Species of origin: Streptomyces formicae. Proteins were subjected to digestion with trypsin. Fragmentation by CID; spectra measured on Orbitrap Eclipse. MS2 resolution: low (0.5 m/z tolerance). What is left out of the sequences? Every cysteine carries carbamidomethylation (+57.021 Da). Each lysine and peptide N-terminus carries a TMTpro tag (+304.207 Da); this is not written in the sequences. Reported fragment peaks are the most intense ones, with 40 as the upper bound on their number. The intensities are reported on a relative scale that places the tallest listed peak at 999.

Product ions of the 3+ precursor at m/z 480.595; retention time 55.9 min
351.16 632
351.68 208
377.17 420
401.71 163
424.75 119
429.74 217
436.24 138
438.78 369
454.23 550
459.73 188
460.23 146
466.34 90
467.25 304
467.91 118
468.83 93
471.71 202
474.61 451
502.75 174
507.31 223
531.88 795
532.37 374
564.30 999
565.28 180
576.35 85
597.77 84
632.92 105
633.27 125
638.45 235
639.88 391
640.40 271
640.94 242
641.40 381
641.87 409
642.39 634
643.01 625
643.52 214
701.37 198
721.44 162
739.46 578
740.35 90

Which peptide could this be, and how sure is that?
YGLTHGAFGGR
Confidence: near certain, 99%

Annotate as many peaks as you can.
351.16 [y7^2], 401.71 [y8^2], 429.74 [b5-H2O^2], 436.24 [y4], 438.78 [b5^2], 467.25 [b6^2], 474.61 [parent-H2O^3], 502.75 [b7^2], 507.31 [y5], 564.30 [y6], 565.28 [y6+i], 576.35 [b8^2], 633.27 [b10^2], 638.45 [b3], 701.37 [y7], 721.44 [b4-H2O], 739.46 [b4], 740.35 [b4+i]

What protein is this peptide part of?
Transcriptional regulator, TetR family (KY5_5366, A0A291QFX1), residues 67 to 77.

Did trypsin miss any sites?
None were missed.

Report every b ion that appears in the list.
b3, b4, b5, b6, b7, b8 and b10.